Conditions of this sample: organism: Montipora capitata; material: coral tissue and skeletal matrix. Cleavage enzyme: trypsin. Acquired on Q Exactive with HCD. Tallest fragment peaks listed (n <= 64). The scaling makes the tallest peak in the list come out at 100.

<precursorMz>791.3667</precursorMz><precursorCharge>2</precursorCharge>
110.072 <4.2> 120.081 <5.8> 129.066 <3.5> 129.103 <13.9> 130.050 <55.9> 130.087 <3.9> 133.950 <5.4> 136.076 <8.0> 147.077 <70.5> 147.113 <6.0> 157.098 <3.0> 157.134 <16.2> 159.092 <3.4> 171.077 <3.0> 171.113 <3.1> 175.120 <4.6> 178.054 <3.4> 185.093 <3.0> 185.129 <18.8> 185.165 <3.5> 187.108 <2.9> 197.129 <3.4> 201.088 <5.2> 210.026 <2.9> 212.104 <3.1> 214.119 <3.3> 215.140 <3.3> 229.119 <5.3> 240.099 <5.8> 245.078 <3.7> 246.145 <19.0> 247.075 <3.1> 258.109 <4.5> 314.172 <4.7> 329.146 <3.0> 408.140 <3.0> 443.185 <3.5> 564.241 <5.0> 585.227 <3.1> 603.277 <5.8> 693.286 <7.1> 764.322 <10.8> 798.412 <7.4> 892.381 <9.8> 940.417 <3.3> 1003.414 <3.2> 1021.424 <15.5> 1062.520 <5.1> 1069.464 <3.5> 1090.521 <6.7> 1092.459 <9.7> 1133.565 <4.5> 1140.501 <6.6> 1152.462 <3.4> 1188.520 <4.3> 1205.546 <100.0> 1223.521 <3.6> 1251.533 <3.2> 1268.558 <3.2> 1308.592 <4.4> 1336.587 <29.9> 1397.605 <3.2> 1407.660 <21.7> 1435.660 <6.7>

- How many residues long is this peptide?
  13 residues.

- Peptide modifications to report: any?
  No modifications to list.

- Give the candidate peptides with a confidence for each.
    LAEQAERYEDMAR (90%)

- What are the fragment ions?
  136.076  imm. Y
157.134  a2
175.120  y1
185.129  b2
314.172  b3
329.146  AEQ internal
408.140  YED internal
564.241  RYED internal
603.277  b10^2
798.412  b7
1062.520  a9
1090.521  b9
1188.520  b10-NH3
1205.546  b10
1251.533  y10-NH3
1308.592  a11
1336.587  b11
1397.605  y11

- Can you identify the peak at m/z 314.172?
  The identity of the m/z 314.172 peak is b3: the first 3 residues (LAE), charge 1+.

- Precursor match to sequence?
  The m/z should be 791.3699 in theory, so the error is -4.1 ppm.

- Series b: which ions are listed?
  b2, b3, b7, b9, b10 and b11.

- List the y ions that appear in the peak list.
  y1 and y11.